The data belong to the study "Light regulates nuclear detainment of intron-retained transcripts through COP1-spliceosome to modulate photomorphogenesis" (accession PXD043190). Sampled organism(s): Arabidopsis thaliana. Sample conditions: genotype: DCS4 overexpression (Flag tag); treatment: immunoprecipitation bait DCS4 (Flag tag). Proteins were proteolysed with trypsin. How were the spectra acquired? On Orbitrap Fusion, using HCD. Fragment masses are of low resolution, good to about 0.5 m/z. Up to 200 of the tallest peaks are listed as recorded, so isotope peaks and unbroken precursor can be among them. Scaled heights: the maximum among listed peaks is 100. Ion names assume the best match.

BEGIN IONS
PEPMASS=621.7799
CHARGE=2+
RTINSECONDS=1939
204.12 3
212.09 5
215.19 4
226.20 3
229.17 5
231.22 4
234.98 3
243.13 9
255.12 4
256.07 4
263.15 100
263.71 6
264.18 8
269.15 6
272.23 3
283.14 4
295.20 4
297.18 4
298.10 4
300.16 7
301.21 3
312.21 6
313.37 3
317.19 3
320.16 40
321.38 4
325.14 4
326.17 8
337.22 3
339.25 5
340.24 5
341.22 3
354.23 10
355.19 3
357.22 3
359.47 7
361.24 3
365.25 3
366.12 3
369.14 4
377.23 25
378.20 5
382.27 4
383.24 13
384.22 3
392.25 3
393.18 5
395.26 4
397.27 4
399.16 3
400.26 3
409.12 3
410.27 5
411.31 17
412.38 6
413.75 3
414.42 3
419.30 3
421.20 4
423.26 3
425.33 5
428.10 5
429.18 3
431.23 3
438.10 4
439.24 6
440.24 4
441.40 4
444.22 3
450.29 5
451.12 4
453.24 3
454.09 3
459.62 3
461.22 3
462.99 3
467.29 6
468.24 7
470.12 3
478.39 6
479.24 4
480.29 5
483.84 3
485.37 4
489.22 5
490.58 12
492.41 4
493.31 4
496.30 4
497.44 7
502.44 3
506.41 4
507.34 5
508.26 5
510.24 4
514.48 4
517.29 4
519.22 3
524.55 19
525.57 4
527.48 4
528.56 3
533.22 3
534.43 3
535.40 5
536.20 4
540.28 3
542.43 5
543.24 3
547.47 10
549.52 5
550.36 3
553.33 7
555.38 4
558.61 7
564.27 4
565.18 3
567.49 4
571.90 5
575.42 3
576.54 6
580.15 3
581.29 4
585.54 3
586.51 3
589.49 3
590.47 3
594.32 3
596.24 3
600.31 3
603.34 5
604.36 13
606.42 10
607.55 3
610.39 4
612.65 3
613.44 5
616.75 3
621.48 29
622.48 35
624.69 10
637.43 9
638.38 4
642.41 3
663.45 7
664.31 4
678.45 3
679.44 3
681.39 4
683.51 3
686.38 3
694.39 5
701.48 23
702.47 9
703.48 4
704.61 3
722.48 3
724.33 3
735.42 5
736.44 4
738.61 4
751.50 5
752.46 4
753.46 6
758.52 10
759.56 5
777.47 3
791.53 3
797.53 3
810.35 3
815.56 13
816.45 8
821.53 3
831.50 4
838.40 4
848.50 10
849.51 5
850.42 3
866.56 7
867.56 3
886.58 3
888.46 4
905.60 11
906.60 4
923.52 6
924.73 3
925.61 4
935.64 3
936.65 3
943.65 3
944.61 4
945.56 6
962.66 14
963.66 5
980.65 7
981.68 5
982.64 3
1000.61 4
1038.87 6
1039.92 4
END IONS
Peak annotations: 263.15 = y2+, 320.16 = y3+, 377.23 = y4+, 490.58 = y5+, 547.47 = y6+, 604.36 = y7+, 701.48 = y8+, 758.52 = y9+, 815.56 = y10+, 243.13 = b3+, 357.22 = b5+, 753.46 = b11+, 866.56 = b12+, 923.52 = b13+, 411.31 = b6-NH3+, 848.50 = b12-H2O+, 905.60 = b13-H2O+, 962.66 = b14-H2O+, 378.20 = y4+ isotope, 412.38 = b6-NH3+ isotope, 702.47 = y8+ isotope, 759.56 = y9+ isotope, 816.45 = y10+ isotope, 867.56 = b12+ isotope
Potential peptides: {"GGQGGAGGPGGLGGPM[+15.9949]": "99%"}
Calculated monoisotopic mass: 1241.5459 Da
Precursor mass error: -0.5 ppm
Intensity explained: 31%
Bonds covered: 11 of 15
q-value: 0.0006
Measured neutral mass: 1241.545 Da
Residues the ladder does not order: G1-Q3, P15-M16